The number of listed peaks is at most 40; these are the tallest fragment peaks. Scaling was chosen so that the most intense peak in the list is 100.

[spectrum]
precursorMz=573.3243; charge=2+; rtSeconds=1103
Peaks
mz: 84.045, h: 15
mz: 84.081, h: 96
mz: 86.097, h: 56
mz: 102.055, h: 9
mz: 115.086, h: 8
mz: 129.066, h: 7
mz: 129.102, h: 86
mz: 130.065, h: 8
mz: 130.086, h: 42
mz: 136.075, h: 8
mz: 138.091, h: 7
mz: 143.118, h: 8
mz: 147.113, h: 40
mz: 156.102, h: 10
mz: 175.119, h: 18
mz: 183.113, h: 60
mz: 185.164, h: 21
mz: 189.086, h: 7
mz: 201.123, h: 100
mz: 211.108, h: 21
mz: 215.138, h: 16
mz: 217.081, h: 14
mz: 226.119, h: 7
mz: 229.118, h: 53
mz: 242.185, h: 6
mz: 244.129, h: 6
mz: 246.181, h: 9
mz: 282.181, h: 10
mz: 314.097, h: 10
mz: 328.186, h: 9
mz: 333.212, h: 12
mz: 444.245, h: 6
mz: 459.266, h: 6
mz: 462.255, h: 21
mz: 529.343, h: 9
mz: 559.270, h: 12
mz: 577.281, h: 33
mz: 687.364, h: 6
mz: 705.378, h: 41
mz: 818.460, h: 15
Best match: EVVIKDESVK [99%]
Mods: none
Molecular formula: C50H88N12O18
Calculated mass: 1144.6340 Da
Matched intensity: 78%
Backbone bonds with an ion: 8 of 9
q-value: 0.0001
Residues whose order the peaks leave open: E1-V2
Fragment assignments: {"y1": 147.113, "y2": 246.181, "y3": 333.212, "y4": 462.255, "y5": 577.281, "y6": 705.378, "y7": 818.460, "y8²⁺": 459.266, "b2": 229.118, "b3": 328.186, "y1-H2O": 129.102, "y1-NH3": 130.086, "y4-H2O": 444.245, "y5-H2O": 559.270, "y6-H2O": 687.364, "b2-H2O": 211.108, "a1": 102.055, "a2": 201.123, "int(ES-CO)": 189.086, "int(ES)": 217.081, "int(IK)": 242.185, "int(KD)": 244.129, "Imm-E-H2O": 84.045, "Imm-K-NH3": 84.081, "Imm-L/I": 86.097}

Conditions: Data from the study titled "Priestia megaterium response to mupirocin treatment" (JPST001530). Biological source: Priestia megaterium NBRC 15308 = ATCC 14581. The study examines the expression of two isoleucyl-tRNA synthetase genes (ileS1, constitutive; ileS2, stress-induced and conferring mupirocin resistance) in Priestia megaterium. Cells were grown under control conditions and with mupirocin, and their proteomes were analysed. Recorded for this sample: strain: NBRC 15308 (ATCC 14581). Digestion was done with trypsin. The data come from Q Exactive.